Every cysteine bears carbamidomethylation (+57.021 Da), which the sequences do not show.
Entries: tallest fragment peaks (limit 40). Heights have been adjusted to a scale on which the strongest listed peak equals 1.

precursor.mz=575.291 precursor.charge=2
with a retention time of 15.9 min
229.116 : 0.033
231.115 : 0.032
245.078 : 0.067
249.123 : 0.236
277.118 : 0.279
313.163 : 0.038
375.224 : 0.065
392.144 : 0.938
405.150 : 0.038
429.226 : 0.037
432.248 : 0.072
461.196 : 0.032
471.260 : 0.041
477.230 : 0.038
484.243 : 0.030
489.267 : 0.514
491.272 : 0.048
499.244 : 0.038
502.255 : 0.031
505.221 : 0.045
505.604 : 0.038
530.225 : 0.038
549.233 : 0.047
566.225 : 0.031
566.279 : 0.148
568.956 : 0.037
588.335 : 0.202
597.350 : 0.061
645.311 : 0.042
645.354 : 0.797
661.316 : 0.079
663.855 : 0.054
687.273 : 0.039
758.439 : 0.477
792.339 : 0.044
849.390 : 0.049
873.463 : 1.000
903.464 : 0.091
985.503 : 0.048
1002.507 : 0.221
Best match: FEDLGVGGLDK
Assignment confidence: 0.99
Molecular formula: C51H80N12O18; Theoretical neutral mass: 1148.5714 Da; Species: Saccharomyces cerevisiae; Measured neutral mass: 1148.567 Da; Order not shown by the fragments: L9-K11
Identified fragments: 873.463 y9, 392.144 b3, 645.354 y7, 489.267 y5, 758.439 y8, 277.118 b2, 249.123 a2, 1002.507 y10, 588.335 y6, 566.279 p-H2O++, 661.316 b6, 432.248 y4, 245.078 internal ED, 375.224 y3, 505.221 b4, 471.260 y5-H2O, 477.230 a4, 229.116 internal DL

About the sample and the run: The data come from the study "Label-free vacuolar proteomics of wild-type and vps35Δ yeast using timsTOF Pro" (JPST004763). The sample was obtained from Saccharomyces cerevisiae. Sample conditions: strain: BY4741; material: isolated vacuoles; genotype: wild type; time: stationary phase. Proteolytic enzyme: trypsin. Measured on timsTOF Pro.